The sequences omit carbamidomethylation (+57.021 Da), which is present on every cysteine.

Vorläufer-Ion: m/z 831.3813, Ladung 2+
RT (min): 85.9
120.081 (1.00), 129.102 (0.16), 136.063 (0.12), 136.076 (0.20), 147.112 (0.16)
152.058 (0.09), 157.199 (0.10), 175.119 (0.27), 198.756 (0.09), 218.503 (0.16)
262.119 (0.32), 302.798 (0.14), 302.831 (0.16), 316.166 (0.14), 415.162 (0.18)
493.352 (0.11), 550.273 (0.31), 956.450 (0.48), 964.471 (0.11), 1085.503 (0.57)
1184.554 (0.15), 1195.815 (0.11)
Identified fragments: 175.119: y1 +R, 550.273: y5, 956.450: y9, 1085.503: y10 +E, 1184.554: y11 +V, 262.119: int(FN), 120.081: Imm-F, 136.076: Imm-Y
Putative peptide: ESFNVEGSYVGGNFR
Assignment confidence: 90%
Chemical formula: C73H104N20O25
Calculated monoisotopic mass: 1660.7481 Da
Error: -0.1 ppm
Matched intensity: 64%
Bonds covered: 5 of 14
Protein's organism: Proteus mirabilis
Order taken from the database: E1-N4, G7-V10, G11-F14

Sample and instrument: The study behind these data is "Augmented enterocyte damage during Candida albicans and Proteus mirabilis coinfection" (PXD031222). Organisms in this study: Candida albicans and Proteus mirabilis HI4320. The sample: strain: HI4320; medium: KBM cell culture medium; treatment: none (unconditioned medium); time: 5 h. Digestion of the proteins employed trypsin. The data come from Q Exactive HF.